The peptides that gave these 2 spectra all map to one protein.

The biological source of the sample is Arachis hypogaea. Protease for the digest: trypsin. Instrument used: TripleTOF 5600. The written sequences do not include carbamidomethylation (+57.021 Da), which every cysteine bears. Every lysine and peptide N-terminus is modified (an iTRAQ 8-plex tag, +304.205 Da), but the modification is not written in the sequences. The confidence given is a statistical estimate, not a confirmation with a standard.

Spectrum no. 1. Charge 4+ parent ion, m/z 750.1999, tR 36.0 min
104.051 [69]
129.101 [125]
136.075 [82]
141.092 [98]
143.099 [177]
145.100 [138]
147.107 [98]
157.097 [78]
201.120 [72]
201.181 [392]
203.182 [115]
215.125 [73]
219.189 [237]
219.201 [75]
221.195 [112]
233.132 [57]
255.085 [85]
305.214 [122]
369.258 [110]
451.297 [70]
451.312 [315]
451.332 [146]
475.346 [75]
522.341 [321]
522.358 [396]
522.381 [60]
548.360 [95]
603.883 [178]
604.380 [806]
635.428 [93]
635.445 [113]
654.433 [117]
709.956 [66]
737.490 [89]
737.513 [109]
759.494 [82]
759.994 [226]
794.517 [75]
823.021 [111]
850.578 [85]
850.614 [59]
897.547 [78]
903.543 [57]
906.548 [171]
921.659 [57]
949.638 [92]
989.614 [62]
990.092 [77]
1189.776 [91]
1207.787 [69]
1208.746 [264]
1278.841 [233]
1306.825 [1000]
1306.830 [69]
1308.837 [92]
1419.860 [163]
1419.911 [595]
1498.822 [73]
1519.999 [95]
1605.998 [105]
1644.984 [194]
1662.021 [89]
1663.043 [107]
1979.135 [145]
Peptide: KLVGSNVLVSGMQGLGVDIAK
Est. probability: 99%
Fragment ions: imm. M 104.051; tag ion 305.214; b1²⁺ 369.258; y1 451.312; y2 522.358; b6²⁺ 604.380; y3 635.445; b1 737.513; b9²⁺ 759.994; b10-H2O²⁺ 794.517; b11-H2O²⁺ 823.021; b12²⁺ 897.547; y6 906.548; a3 921.659; b14²⁺ 990.092; a7 1278.841; b7 1306.830; b8 1419.911; b10 1605.998; b11 1663.043; b14 1979.135

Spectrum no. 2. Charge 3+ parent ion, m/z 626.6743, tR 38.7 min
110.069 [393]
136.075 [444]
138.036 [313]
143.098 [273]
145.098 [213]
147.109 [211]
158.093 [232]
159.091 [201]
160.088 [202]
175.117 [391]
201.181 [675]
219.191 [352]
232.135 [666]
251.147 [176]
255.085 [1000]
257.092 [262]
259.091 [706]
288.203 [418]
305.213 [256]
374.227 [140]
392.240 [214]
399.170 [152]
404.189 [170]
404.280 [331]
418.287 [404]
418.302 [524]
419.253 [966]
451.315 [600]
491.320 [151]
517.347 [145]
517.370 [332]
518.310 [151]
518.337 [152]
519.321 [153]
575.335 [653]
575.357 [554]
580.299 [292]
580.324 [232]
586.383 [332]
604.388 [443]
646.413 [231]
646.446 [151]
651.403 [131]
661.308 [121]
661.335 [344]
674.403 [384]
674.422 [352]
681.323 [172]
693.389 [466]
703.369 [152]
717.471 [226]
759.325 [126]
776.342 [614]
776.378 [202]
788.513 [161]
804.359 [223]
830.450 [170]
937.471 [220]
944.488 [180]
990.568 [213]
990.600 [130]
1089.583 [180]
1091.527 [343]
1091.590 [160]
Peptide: LVSIASDINGSLGDGR
Est. probability: 99%
Fragment ions: y1-NH3 158.093; y1 175.117; y2 232.135; tag ion 305.213; y4 404.189; b1 418.302; b2 517.370; b3-H2O 586.383; b3 604.388; y7 661.335; y14²⁺ 681.323; b4 717.471; b5 788.513; b7 990.568

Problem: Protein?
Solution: E1 ubiquitin-activating enzyme (Ahy_A07g032472, A0A445C6Y4).

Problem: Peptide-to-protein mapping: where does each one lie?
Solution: KLVGSNVLVSGMQGLGVDIAK (198-218), LVSIASDINGSLGDGR (491-506).

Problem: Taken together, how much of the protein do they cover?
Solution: Coverage = 37/1186 residues = 3%.